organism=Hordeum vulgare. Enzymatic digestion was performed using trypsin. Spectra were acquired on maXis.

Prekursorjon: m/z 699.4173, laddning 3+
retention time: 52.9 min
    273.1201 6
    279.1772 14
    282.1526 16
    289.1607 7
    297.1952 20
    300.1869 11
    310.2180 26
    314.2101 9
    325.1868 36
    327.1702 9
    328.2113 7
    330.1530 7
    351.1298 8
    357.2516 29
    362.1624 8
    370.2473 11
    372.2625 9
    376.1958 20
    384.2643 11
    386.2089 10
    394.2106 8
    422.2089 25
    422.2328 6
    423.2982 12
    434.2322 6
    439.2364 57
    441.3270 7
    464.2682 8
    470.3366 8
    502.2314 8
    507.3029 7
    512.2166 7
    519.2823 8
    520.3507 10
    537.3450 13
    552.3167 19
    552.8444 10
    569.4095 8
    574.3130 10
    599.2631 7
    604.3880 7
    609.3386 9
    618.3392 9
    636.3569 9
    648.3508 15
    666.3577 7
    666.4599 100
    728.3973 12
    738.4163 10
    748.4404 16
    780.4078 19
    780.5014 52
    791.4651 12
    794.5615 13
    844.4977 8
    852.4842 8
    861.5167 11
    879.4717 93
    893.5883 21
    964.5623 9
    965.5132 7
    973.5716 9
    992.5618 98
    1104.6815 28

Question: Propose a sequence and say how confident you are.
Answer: SGVTIAHGGVIPNINPVLLPK
Probability correct: 99%
Other possibilities: none close

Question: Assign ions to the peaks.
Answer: 357.25 y3; 470.34 y4; 569.41 y5; 666.46 y6; 780.50 y7; 893.59 y8; 1104.68 y10; 552.84 y10^2+; 666.36 b7; 780.41 b9; 879.47 b10; 992.56 b11; 327.17 b4-H2O; 648.35 b7-H2O; 964.56 a11; 314.21 internal VTI; 325.19 internal IPN; 423.30 internal PVLL; 520.35 internal PVLLP

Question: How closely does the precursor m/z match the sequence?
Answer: The expected m/z is 699.4124, making the error +7.0 ppm.